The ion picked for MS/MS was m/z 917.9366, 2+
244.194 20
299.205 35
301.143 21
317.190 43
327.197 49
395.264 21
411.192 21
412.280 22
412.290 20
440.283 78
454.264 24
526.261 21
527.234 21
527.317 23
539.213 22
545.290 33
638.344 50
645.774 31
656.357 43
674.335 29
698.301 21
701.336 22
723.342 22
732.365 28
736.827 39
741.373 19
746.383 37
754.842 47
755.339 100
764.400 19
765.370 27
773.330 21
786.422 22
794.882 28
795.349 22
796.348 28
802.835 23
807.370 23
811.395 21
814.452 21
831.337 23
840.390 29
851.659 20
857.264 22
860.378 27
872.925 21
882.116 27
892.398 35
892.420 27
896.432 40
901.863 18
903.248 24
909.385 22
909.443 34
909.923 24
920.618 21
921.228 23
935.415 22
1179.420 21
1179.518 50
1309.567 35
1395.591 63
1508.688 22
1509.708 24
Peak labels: 440.28 [b5] | 1395.59 [y13] | 1179.52 [y11] | 638.34 [b7-H2O] | 327.20 [b4] | 754.84 [y14++] | 656.36 [b7] | 317.19 [y3] | 299.21 [a4] | 909.44 [precursor-NH3++] | 545.29 [y5] | 645.77 [y12-H2O++] | 674.34 [y6] | 892.42 [y8] | 527.32 [b6] | 1508.69 [y14] | 698.30 [y13++] | 811.40 [y15++] | 412.29 [a5]
Top hit: GVGIISEGTEM[Oxidation]AEEVAAR
ID confidence: very likely, 90%
PTMs: oxidation on M11; Formula: C75H127N21O30S; Theoretical neutral mass: 1833.8778 Da; Mass error: -10.5 ppm; Cleavages seen: 9 of 17; Measured neutral mass: 1833.859 Da; Residues the ladder does not order: G1-G3, G8-E10, M11-A12, E14-V15, A16-R18

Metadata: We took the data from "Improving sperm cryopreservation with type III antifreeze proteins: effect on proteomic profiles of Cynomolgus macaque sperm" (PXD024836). Recorded for this sample: organism: Macaca fascicularis; material: sperm. The proteins were cleaved with trypsin. Mass spectrometer: timsTOF Pro.